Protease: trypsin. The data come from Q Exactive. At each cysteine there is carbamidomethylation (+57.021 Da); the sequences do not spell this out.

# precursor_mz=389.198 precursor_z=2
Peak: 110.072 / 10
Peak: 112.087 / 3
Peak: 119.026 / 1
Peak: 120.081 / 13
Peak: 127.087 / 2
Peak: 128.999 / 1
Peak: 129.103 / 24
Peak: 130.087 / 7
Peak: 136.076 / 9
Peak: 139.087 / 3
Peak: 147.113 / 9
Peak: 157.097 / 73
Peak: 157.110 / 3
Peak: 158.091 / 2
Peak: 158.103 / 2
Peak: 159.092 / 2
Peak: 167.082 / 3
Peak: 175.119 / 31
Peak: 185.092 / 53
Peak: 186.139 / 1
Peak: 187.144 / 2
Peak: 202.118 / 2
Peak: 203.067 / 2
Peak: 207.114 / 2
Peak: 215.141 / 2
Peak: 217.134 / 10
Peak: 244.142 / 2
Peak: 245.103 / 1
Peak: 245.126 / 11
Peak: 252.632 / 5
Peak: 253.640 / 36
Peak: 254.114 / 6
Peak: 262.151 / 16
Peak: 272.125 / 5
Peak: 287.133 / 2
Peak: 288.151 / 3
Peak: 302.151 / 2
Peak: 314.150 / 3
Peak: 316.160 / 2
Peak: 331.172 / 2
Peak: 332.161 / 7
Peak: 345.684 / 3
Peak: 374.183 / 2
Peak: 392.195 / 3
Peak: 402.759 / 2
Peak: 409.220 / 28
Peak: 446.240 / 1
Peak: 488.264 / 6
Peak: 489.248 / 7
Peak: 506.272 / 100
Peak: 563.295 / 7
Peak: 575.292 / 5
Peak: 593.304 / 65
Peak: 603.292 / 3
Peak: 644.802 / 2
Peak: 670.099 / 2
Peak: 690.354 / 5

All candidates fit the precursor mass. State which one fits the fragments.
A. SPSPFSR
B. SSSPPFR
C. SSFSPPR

A
Matching the b and y ions to the spectrum gives 10 for A, 3 for B and 3 for C.

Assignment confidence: almost certain
Fragment assignments: 175.12 = y1 | 262.15 = y2 | 409.22 = y3 | 506.27 = y4 | 253.64 = y4 2+ | 593.30 = y5 | 690.35 = y6 | 345.68 = y6 2+ | 185.09 = b2 | 272.13 = b3 | 157.11 = y1-H2O | 158.09 = y1-NH3 | 244.14 = y2-H2O | 245.13 = y2-NH3 | 392.20 = y3-NH3 | 488.26 = y4-H2O | 489.25 = y4-NH3 | 575.29 = y5-H2O | 288.15 = y5-H2O 2+ | 167.08 = b2-H2O | 254.11 = b3-H2O | 157.10 = a2 | 314.15 = internal-SPF-H2O | 332.16 = internal-SPF | 112.09 = immonium R-NH3 | 120.08 = immonium F